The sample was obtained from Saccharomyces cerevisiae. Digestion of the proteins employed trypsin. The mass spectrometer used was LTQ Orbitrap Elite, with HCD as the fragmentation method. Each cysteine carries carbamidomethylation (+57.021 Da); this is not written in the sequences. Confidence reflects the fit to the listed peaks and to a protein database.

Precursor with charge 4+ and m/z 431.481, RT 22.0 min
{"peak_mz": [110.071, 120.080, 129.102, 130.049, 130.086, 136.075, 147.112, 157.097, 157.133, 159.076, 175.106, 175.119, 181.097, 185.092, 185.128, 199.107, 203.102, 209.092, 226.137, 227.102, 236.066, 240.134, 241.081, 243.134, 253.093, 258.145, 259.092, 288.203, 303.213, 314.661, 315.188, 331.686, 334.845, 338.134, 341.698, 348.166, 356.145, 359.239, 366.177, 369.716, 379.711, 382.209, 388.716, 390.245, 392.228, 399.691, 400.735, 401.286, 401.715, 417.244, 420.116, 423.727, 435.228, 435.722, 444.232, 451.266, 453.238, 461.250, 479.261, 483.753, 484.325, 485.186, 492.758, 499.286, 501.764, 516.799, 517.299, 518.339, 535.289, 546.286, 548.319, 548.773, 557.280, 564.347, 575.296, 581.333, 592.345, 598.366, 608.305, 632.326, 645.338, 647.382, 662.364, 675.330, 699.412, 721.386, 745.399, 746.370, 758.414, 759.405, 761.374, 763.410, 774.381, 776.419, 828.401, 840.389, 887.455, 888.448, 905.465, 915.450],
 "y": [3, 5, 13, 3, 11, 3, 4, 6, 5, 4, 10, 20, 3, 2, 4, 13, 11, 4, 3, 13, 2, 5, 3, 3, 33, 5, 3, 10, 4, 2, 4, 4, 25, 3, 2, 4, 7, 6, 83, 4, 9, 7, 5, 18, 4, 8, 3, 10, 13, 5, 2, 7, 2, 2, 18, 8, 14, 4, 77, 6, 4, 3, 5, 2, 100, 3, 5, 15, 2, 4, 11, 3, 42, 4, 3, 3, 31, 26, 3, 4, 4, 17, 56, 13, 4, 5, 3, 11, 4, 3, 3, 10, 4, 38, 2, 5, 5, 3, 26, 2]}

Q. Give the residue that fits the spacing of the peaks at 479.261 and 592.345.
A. It works out to 113.084, which fits leucine or isoleucine (L/I) (residue mass 113.084).

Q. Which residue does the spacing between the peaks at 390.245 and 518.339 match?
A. The separation is 128.094, consistent with lysine (K) at residue mass 128.095.

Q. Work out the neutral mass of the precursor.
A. First m/z − 1.00728, then × 4: 1721.895 Da.

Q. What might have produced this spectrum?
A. DHLIIEPEEEKSKR - firm, 99%

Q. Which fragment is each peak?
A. immonium H 110.071; y1 175.119; int(EP-CO) 199.107; int(EP-H2O) 209.092; int(EP) 227.102; b4++ 240.134; int(EE-H2O) 241.081; int(IE) 243.134; b2 253.093; int(EK) 258.145; int(EE) 259.092; y2 303.213; y5-H2O++ 315.188; y8+++ 334.845; int(EPE-H2O) 338.134; b3-H2O 348.166; int(EPE) 356.145; b3 366.177; y6-H2O++ 379.711; y6++ 388.716; y3 390.245; y7-H2O++ 444.232; a4 451.266; y7++ 453.238; b4-H2O 461.250; b4 479.261; int(EPEE) 485.186; y8-H2O++ 492.758; y8++ 501.764; y4 518.339; y9-H2O++ 557.280; a5 564.347; b5 592.345; y5 647.382; b6 721.386; y6-H2O 758.414; y6-NH3 759.405; y6 776.419; y7-H2O 887.455; y7-NH3 888.448; y7 905.465

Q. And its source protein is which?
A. Actin-like protein ARP9 (ARP9, Q05123), residues 356 to 369.

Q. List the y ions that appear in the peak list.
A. y1, y2, y3, y4, y5, y6, y7 and y8.

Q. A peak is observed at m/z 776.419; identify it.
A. Peak at m/z 776.419, assigned y6: the last 6 residues (EEKSKR), charge 1+.

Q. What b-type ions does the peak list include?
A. b2, b3, b4, b5 and b6.